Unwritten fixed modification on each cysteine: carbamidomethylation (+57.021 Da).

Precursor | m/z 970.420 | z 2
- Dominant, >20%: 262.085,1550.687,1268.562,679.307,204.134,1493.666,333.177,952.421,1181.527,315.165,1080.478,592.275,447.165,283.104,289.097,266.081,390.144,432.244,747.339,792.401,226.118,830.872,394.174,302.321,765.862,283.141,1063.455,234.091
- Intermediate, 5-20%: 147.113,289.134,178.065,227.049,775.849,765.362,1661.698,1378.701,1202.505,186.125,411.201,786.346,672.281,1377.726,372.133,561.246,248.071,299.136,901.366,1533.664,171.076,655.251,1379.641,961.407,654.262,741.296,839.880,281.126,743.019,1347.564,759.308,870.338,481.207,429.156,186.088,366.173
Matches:
1) TCQGPQSTQCLSCVEGK (near certain)
PTMs: only the fixed ones
Molecular formula: C75H126N24O30S3
Calculated mass: 1938.8234 Da
Matched intensity: 76%
Bonds covered: 13 of 16
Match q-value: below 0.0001
Precursor neutral mass: 1938.825 Da
Stretches of unproven order: T1-C2, P5-Q6, C10-L11
Peaks accounted for: 147.11 (y1), 204.13 (y2), 333.18 (y3), 432.24 (y4), 592.28 (y5), 679.31 (y6), 952.42 (y8), 1080.48 (y9), 1181.53 (y10), 1268.56 (y11), 1493.67 (y13), 747.34 (y13²⁺), 1550.69 (y14), 775.85 (y14²⁺), 839.88 (y15²⁺), 262.09 (b2), 390.14 (b3), 447.17 (b4), 672.28 (b6), 759.31 (b7), 186.13 (y2-H2O), 315.17 (y3-H2O), 1063.46 (y9-NH3), 1533.66 (y14-NH3), 830.87 (y15-H2O²⁺), 372.13 (b3-H2O), 429.16 (b4-H2O), 654.26 (b6-H2O), 655.25 (b6-NH3), 741.30 (b7-H2O), 234.09 (a2), 961.41 (precursor-H2O²⁺), 186.09 (QG internal), 226.12 (PQ internal), 248.07 (SC internal), 283.14 (QGP internal), 289.10 (CQ internal), 411.20 (QGPQ internal)

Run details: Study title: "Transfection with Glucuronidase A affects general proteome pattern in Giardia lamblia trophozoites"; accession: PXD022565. The sample was prepared from Giardia duodenalis assemblage B. Sample details: strain: WBC6; material: trophozoites; genotype: wild type (untransfected); medium: modified TYI-S-33. Digested with trypsin. Spectra were acquired by HCD fragmentation; the instrument was Q Exactive HF.